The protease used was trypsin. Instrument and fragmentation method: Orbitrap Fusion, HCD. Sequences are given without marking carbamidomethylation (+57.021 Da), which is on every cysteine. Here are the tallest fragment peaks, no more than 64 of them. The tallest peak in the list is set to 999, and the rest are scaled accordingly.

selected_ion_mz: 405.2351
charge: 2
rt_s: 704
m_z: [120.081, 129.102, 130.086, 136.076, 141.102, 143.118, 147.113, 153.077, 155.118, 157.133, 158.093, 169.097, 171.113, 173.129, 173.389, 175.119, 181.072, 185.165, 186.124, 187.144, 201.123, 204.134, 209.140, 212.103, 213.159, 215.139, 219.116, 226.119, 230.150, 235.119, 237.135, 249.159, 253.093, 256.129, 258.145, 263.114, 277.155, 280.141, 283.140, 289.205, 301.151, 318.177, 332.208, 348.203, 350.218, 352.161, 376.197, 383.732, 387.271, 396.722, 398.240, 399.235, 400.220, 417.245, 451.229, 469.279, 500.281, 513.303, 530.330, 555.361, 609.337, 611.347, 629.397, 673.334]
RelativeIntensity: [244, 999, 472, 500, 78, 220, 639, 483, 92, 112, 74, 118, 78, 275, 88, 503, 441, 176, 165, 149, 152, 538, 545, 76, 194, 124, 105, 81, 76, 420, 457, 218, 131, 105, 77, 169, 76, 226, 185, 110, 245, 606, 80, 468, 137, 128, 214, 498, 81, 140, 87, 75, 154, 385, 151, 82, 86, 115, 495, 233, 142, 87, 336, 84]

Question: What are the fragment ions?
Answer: y1 (147.113) | y2 (204.134) | y3 (318.177) | y4 (417.245) | y5 (530.330) | y6 (629.397) | b1 (181.072) | b2 (280.141) | y1-H2O (129.102) | y1-NH3 (130.086) | y2-H2O (186.124) | y3-NH3 (301.151) | y4-H2O (399.235) | y4-NH3 (400.220) | y5-NH3 (513.303) | a1 (153.077) | precursor-NH3^2+ (396.722)

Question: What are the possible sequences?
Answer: [+43.0058]-HVLVNGK (fairly high, 90%)

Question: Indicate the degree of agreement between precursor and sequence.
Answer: m/z calculated: 405.2350. Resulting error: +0.1 ppm.

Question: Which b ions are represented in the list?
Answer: b1 and b2.

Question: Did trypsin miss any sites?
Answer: It has none.